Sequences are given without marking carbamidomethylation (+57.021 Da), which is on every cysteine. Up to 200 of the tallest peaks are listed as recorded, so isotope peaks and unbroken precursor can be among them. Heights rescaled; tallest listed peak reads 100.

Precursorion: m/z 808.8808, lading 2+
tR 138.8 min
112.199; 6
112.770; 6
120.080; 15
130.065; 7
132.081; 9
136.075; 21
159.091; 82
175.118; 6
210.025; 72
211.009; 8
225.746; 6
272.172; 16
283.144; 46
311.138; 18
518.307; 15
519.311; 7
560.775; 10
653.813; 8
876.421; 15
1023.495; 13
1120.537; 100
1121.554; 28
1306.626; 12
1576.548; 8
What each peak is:
y1 +R	175.118
y2 +P	272.172
y4 +FV	518.307
y7 +NED	876.421
y8 +F	1023.495
y9 +P	1120.537
y9++	560.775
y10 +W	1306.626
y10++	653.813
b2 +YF	311.138
a2	283.144
imm. F	120.080
imm. Y	136.075
imm. W	159.091
y4 isotope	519.311
What it could be: {"YFWPFNEDFVPR": "99%"}
PTMs: none
Chemical formula: C81H101N17O19
Calculated monoisotopic mass: 1615.7460 Da
Explained intensity: 72%
Backbone bonds with an ion: 7 of 11
Measured neutral mass: 1615.747 Da
Peptide ends: one end was not made by the enzyme
Order not shown by the fragments: Y1-F2, N6-D8, F9-V10

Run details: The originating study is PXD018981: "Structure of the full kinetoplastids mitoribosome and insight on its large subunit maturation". The study covers Leishmania tarentolae and Trypanosoma cruzi cruzi. The digesting enzyme was trypsin. The mass spectrometer was Q Exactive.